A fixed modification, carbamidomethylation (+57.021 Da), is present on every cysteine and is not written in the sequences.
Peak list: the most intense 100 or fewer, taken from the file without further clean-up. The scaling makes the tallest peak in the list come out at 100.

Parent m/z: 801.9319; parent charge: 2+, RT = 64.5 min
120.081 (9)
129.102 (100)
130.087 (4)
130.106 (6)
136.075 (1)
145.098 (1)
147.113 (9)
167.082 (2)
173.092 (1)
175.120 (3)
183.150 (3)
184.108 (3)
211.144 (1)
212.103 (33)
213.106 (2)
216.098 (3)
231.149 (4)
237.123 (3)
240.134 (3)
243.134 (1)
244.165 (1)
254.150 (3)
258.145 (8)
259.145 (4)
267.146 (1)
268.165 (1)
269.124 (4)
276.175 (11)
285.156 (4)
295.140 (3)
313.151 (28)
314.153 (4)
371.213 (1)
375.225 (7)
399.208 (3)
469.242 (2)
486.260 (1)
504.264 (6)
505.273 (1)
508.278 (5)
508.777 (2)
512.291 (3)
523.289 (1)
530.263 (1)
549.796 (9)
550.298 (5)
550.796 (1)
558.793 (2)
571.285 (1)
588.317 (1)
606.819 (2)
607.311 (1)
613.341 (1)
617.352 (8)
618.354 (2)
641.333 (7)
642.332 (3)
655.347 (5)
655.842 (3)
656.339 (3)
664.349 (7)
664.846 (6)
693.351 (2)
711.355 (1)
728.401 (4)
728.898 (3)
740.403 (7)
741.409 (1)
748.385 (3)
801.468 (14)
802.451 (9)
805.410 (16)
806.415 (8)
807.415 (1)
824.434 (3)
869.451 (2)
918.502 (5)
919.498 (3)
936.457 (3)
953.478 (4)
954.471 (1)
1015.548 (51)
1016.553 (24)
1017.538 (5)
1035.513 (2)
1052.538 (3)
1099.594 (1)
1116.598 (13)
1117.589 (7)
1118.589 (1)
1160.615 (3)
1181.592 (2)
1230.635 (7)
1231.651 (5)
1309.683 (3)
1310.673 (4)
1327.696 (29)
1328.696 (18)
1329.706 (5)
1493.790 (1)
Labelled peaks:
- 120.081: imm. F
- 129.102: y1-H2O
- 130.087: y1-NH3
- 130.106: y1-H2O isotope
- 147.113: y1
- 183.150: internal PI-CO
- 184.108: internal PN-CO
- 211.144: internal PI
- 212.103: internal PN
- 213.106: internal PN isotope
- 216.098: internal NT
- 243.134: internal LE
- 258.145: y2-H2O
- 268.165: internal PIG
- 276.175: b2
- 295.140: internal PNT-H2O
- 313.151: internal PNT
- 314.153: internal PNT isotope
- 375.225: y3
- 399.208: internal PIGM
- 486.260: y4-H2O
- 504.264: y4
- 508.278: y9++
- 508.777: y9++ isotope
- 512.291: internal PIGML
- 523.289: internal PNTPI
- 549.796: y10-H2O++
- 550.298: y10-H2O++ isotope
- 550.796: y10-H2O++ 2nd isotope
- 558.793: y10++
- 571.285: b5-NH3
- 588.317: b5
- 606.819: y11-H2O++
- 607.311: y11-NH3++
- 617.352: y5
- 618.354: y5 isotope
- 641.333: internal PIGMLE
- 642.332: internal PIGMLE isotope
- 655.347: b12-H2O++
- 664.349: b12++
- 664.846: b12++ isotope
- 728.401: y13++
- 728.898: y13++ isotope
- 748.385: y6
- 805.410: y7
- 806.415: y7 isotope
- 807.415: y7 2nd isotope
- 918.502: y8
- 919.498: y8 isotope
- 1015.548: y9
- 1016.553: y9 isotope
- 1099.594: b10
- 1116.598: y10
- 1230.635: y11
- 1309.683: b12-H2O
- 1310.673: b12-NH3
- 1327.696: b12
- 1328.696: b12 isotope
- 1329.706: b12 2nd isotope
Potential peptides:
1) FKPNTPIGMLEVEK [confident, 99%]
Mods: none
Molecular formula: C73H119N17O21S
Precursor error: +0.3 ppm
Matched intensity: 80%
Bond coverage: 13 of 13
Species: Homo sapiens
Precursor neutral mass: 1601.849 Da
Order taken from the database: none

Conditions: This sample is of Homo sapiens origin. Experimental condition: material: kidney tissue; method: LC-MS/MS, Q Exactive HF. Digest: trypsin. Fragmentation mode: HCD.